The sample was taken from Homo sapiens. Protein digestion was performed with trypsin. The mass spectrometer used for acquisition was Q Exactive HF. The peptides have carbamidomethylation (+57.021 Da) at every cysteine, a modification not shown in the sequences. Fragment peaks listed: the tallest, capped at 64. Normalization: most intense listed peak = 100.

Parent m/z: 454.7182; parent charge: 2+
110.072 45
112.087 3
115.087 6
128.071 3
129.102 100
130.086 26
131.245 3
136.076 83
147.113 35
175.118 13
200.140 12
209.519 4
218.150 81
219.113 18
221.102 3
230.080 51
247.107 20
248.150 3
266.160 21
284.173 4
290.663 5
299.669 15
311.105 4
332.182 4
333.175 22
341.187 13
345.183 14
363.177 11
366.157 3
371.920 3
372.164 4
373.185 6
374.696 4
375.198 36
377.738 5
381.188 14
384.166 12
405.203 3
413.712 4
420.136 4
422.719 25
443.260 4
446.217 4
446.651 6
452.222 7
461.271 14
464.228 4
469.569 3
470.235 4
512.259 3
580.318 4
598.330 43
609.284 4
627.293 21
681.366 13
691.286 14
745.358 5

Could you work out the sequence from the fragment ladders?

Precursor neutral mass is 907.422 Da (m/z 454.7182, charge state 2+).

From the C-terminus, the y series, with water plus one proton (19.018) as its origin:
y1 147.113: +128.095 = K
y2 218.150: +71.037 = A
y3 333.175: +115.025 = D
y4 461.271: +128.096 = K
y5 598.330: +137.059 = H
y6 745.358: +147.028 = M(+15.99)
Taking the last y ion from MH+ leaves 163.07 = Y

Here is the b series, read from the N-terminus and starting from a proton (1.007):
b2 311.105: +310.098 = a gap that may be M(+15.99) + Y (this step gives no order)
b 691.286: +380.181 = a gap, not read here
Difference between MH+ less water and the last b ion: 199.13 = a gap that may be A + K (this step gives no order)

We match the spectrum to YM[+15.9949]HKDAK, calculated mass 907.422 Da.

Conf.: 99%
Ion assignments: y1 +K = 147.113; y2 +A = 218.150; y3 +D = 333.175; y4 +K = 461.271; y5 +H = 598.330; y5 2+ = 299.669; y6 +M[+15.9949] = 745.358; y6 2+ = 373.185; b2 +YM[+15.9949] = 311.105; b5 +HKD = 691.286; y1-H2O = 129.102; y1-NH3 = 130.086; y2-H2O = 200.140; y4-H2O = 443.260; y5-H2O = 580.318; y5-H2O 2+ = 290.663; y6-CH4SO = 681.366; y6-CH4SO 2+ = 341.187; b2-CH4SO = 247.107; b3-CH4SO = 384.166; b4-CH4SO = 512.259; b5-CH4SO = 627.293; prec-CH4SO 2+ = 422.719; internal-HK = 266.160; internal-HKD = 381.188; internal-HKDA = 452.222; H immonium = 110.072; Y immonium = 136.076